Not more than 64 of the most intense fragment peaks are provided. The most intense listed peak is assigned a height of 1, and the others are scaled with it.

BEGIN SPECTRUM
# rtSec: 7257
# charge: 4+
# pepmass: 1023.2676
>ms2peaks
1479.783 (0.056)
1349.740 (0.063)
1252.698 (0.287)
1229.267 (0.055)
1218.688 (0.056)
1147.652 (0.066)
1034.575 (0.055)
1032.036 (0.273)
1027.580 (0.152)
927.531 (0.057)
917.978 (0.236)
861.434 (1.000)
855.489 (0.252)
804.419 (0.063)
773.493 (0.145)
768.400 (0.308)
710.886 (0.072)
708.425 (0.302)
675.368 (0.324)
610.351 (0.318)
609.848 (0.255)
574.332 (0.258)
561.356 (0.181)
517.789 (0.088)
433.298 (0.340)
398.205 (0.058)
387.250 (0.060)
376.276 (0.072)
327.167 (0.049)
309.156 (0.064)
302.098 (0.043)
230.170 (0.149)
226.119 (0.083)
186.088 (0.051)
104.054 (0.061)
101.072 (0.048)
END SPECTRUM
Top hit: (tmt)-K(tmt)ADC(cam)TIAMADADLLDMMTGQLNPQTAFFQGK(tmt), 99%
Precursor mass error: -5.8 ppm
Intensity explained: 96%
Bond coverage: 17 of 30
Precursor neutral mass: 4089.041 Da
Order not fixed by the main ion series: K1-D3, C4-T5, A11-D12, L14-D15, M16-N22, P23-Q24, T25-A26
Fragment annotation: 101.07 -> imm(Q), 104.05 -> imm(M), 186.09 -> internal GQ, 226.12 -> internal PQ, 230.17 -> tag ion, 302.10 -> internal DAD, 309.16 -> internal PQT-H2O, 327.17 -> internal PQT, 376.28 -> y1+, 387.25 -> b3++, 398.21 -> internal PQTA, 433.30 -> y2+, 517.79 -> b5++, 561.36 -> y3+, 574.33 -> b6++, 609.85 -> b7++, 610.35 -> b7++ M+1, 675.37 -> b8++, 708.43 -> y4+, 710.89 -> b9++, 768.40 -> b10++, 773.49 -> b3+, 855.49 -> y5+, 861.43 -> b12++, 917.98 -> b13++, 1027.58 -> y7+, 1032.04 -> b15++, 1034.58 -> b5+, 1147.65 -> b6+, 1218.69 -> b7+, 1252.70 -> y9+, 1349.74 -> b8+

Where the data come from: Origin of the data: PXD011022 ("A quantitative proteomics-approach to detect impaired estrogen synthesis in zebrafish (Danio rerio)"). The sample was sourced from Danio rerio. The sample: material: liver; time: 21 days exposure. Proteolytic enzyme: trypsin. Data acquired on Q Exactive.